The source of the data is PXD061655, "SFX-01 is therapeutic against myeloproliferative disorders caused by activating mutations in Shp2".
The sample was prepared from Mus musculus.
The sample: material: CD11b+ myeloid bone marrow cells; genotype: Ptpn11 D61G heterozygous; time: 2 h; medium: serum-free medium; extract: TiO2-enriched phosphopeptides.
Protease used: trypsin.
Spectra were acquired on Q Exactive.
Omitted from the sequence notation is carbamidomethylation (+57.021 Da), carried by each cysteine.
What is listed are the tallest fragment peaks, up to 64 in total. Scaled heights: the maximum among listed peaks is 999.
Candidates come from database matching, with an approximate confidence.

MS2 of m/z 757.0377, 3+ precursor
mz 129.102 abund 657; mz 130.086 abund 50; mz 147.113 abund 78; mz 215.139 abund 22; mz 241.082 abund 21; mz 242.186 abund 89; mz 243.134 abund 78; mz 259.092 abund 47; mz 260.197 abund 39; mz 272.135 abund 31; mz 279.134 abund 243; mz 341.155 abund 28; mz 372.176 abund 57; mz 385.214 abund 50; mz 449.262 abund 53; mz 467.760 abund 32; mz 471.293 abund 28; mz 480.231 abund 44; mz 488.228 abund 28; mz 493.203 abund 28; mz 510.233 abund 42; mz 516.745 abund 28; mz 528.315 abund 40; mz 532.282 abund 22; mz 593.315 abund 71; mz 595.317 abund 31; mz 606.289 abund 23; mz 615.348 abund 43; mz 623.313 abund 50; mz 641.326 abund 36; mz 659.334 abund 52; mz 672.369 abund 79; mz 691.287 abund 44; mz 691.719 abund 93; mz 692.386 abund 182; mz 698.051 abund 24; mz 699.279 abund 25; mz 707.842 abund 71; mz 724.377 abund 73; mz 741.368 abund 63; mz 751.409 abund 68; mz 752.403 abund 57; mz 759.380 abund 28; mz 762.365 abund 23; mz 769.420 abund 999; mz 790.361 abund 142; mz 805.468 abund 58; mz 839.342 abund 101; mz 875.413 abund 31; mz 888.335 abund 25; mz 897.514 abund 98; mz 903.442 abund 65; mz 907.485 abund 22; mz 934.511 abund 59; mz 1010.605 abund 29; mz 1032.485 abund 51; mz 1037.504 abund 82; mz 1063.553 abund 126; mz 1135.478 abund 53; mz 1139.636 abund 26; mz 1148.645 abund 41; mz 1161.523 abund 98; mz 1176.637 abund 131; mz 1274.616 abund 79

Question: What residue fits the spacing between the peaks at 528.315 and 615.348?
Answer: A difference of 87.033 is observed; it matches serine (S), residue mass 87.032.

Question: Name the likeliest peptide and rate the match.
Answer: S(ph)RQGS(ph)LVLEELKPGSGPNLK - high

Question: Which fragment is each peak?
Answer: 129.10 (y1-H2O) | 130.09 (y1-NH3) | 147.11 (y1) | 215.14 (internal-LE-CO) | 241.08 (internal-EE-H2O) | 242.19 (y2-H2O) | 243.13 (internal-LE) | 259.09 (internal-EE) | 260.20 (y2) | 372.18 (internal-LEE) | 385.21 (y8^2) | 449.26 (y9^2) | 471.29 (y4) | 510.23 (internal-PGSGPN) | 516.75 (b9-H3PO4^2) | 528.32 (y5) | 615.35 (y6) | 672.37 (y7) | 691.29 (b6-H3PO4) | 724.38 (precursor-H3PO4^3) | 751.41 (y8-H2O) | 752.40 (y8-NH3) | 769.42 (y8) | 790.36 (b7-H3PO4) | 888.34 (b7) | 897.51 (y9) | 903.44 (b8-H3PO4) | 1010.61 (y10) | 1032.49 (b9-H3PO4) | 1139.64 (y11) | 1161.52 (b10-H3PO4) | 1274.62 (b11-H3PO4)